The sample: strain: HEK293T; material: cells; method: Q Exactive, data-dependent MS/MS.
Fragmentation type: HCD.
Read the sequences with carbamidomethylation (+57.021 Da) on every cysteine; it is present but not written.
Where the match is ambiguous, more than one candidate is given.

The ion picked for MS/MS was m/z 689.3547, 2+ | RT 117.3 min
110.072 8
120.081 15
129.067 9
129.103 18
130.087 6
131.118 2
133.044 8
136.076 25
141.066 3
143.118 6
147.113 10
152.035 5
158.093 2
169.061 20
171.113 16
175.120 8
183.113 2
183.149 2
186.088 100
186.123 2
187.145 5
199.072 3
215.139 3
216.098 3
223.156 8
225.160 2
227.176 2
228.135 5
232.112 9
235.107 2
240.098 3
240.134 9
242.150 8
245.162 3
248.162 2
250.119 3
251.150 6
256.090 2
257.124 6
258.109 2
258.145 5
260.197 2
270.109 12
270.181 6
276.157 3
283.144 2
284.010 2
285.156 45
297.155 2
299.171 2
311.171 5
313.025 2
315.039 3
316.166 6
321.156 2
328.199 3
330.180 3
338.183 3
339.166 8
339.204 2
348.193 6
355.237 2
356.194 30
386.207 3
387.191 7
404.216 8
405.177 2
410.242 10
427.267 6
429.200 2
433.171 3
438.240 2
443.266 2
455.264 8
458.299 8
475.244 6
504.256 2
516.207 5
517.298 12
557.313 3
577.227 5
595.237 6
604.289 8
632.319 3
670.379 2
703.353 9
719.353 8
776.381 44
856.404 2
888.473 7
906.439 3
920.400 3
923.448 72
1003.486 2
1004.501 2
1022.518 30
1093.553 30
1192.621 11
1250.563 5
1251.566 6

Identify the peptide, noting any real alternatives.
GQVAVFGSDLQEK
Certainty: 99%

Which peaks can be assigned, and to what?
- y1, 147.113
- y2, 276.157
- y3, 404.216
- y4, 517.298
- y5, 632.319
- y6, 719.353
- y7, 776.381
- y8, 923.448
- y9, 1022.518
- y10, 1093.553
- y11, 1192.621
- b2, 186.088
- b3, 285.156
- b4, 356.194
- b5, 455.264
- y1-H2O, 129.103
- y1-NH3, 130.087
- y2-H2O, 258.145
- y3-H2O, 386.207
- y3-NH3, 387.191
- y9-H2O, 1004.501
- b2-NH3, 169.061
- b4-H2O, 338.183
- b4-NH3, 339.166
- b5-NH3, 438.240
- a2, 158.093
- a4, 328.199
- a5, 427.267
- VA-CO internal, 143.118
- VA internal, 171.113
- QV internal, 228.135
- QE-H2O internal, 240.098
- LQ internal, 242.150
- QE internal, 258.109
- VAV internal, 270.181
- QVA internal, 299.171
- immonium F, 120.081

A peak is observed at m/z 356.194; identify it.
m/z 356.194 = b4; the first 4 residues (GQVA), charge 1+.

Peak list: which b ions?
b2, b3, b4 and b5.

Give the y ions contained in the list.
y1, y2, y3, y4, y5, y6, y7, y8, y9, y10 and y11.

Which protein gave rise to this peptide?
Ubiquitin-like modifier-activating enzyme 1 (UBA1, P22314), residues 453 to 465.